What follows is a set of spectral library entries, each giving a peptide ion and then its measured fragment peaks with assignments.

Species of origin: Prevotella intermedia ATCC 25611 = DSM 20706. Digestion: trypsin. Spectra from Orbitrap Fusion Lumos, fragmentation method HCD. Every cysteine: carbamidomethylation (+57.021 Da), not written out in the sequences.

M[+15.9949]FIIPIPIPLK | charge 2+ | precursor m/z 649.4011
* 92.878(2)
* 96.160(2)
* 115.728(3)
* 120.827(3)
* 121.616(3)
* 122.535(3)
* 128.276(3)
* 129.102(6) [y1-H2O+]
* 147.113(6) [y1+]
* 147.119(3)
* 175.119(5)
* 178.243(18)
* 181.734(4)
* 183.149(11) [int IP-CO]
* 203.118(11)
* 208.314(4)
* 211.144(13) [int IP]
* 215.139(5)
* 243.134(9)
* 251.486(4)
* 267.116(39) [a2+]
* 295.111(48) [b2+]
* 308.197(11) [int PIP]
* 316.165(7)
* 344.198(11) [b3-CH4SO+]
* 354.619(5)
* 357.250(51) [y3+]
* 380.200(6) [a3+]
* 408.196(100) [b3+]
* 416.789(4)
* 421.281(14) [int IPIP]
* 457.280(6) [b4-CH4SO+]
* 518.238(4)
* 533.694(5)
* 565.778(4)
* 567.387(51) [y5+]
* 592.984(6)
* 617.402(6) [parent-CH4SO++]
* 641.094(5)
* 680.470(6) [y6+]
* 777.524(73) [y7+]
* 808.291(5)
* 890.608(33) [y8+]
* 942.554(6)
* 984.818(5)
* 1003.695(10) [y9+]
* 1055.654(6)
Estimated probability: 0.99